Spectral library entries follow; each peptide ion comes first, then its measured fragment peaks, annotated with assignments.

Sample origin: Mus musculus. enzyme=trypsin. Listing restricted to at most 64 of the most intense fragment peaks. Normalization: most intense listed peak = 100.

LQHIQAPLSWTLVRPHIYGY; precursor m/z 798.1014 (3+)
102.055	12	?
110.072	54	imm H
120.081	54	?
122.071	12	?
129.102	40	?
130.065	13	?
130.086	27	?
136.076	100	imm Y
143.117	20	?
147.113	13	?
157.097	13	?
159.091	28	imm W
175.106	14	?
175.119	21	?
182.080	14	y1+
183.149	24	?
185.092	20	?
203.102	17	?
211.144	18	?
221.092	13	y2-H2O+
223.154	18	?
235.119	14	?
242.113	36	?
242.147	16	b2+
249.159	13	?
251.150	19	?
254.092	39	?
256.129	13	?
260.123	20	?
263.139	29	?
345.212	19	?
361.198	16	b3-H2O+
375.204	14	?
379.207	60	b3+
402.164	13	y3+
403.198	28	?
458.240	17	?
492.296	16	b4+
508.247	15	?
518.228	15	?
535.243	21	?
536.237	39	?
620.354	15	b5+
691.389	33	b6+
706.437	53	?
741.354	32	?
749.358	14	y6+
778.346	17	?
815.475	22	?
818.956	20	?
819.490	15	?
840.423	20	?
851.458	13	y14++
901.534	18	b8+
905.463	19	y7+
939.529	31	b16++
1004.533	28	y8+
1005.514	16	?
1117.611	27	y9+
1118.551	55	?
1119.034	51	?
1218.662	38	y10+
1403.726	12	?
1404.740	17	y11+
Estimated confidence: firm, 99%